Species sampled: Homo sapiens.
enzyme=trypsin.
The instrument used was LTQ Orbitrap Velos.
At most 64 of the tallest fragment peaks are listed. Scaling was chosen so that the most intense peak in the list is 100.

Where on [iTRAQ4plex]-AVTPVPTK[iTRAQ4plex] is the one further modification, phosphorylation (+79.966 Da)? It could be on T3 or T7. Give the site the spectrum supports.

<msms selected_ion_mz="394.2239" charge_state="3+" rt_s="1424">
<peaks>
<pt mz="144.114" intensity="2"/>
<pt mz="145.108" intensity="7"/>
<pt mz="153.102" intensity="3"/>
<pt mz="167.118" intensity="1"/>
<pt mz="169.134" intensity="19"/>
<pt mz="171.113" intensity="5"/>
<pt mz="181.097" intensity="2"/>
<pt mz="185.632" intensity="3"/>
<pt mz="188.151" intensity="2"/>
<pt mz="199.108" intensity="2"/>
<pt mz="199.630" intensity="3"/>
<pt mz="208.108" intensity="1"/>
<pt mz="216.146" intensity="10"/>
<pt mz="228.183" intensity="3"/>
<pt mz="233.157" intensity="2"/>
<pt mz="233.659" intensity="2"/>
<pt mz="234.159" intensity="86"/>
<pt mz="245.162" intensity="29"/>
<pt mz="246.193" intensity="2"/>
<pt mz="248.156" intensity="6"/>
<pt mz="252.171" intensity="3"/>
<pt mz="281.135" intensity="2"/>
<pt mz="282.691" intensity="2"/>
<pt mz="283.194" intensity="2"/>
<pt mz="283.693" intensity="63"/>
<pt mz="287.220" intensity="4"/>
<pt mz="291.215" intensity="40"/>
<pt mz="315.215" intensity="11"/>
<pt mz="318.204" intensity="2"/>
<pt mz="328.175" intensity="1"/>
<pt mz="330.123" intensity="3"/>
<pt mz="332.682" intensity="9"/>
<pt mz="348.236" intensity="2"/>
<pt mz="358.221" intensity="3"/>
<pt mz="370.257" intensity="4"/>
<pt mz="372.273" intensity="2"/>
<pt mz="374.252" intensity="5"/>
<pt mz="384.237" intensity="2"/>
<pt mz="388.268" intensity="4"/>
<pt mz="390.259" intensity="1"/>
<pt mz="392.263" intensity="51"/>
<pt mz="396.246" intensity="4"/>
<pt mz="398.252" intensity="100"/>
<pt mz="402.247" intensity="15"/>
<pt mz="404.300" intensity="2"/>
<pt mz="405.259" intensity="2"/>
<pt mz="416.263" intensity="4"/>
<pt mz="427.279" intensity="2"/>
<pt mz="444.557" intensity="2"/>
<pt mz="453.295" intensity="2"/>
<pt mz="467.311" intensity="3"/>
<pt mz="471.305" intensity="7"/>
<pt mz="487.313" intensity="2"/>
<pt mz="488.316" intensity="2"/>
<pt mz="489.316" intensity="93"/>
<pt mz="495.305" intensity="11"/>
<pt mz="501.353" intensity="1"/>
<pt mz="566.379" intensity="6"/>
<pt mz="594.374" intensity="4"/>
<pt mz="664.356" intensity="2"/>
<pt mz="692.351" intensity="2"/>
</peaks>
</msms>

Ion(s) y3²⁺ at 245.162, y2 at 392.263 and y3 at 489.316: match for T3, no match for T7. Position of the modification: T3. Written out: [iTRAQ4plex]-AVT[Phospho]PVPTK[iTRAQ4plex].

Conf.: 99%
Annotated peaks:
- whole tag, 145.108
- PT-CO internal, 171.113
- PT-H2O internal, 181.097
- a1, 188.151
- PT internal, 199.108
- b1, 216.146
- y3²⁺, 245.162
- a2, 287.220
- y1, 291.215
- b2, 315.215
- y2-H2O, 374.252
- y2, 392.263
- b3-H3PO4, 398.252
- y3-H2O, 471.305
- y3, 489.316
- b4-H3PO4, 495.305
- b5-H3PO4, 594.374
- a5, 664.356
- b5, 692.351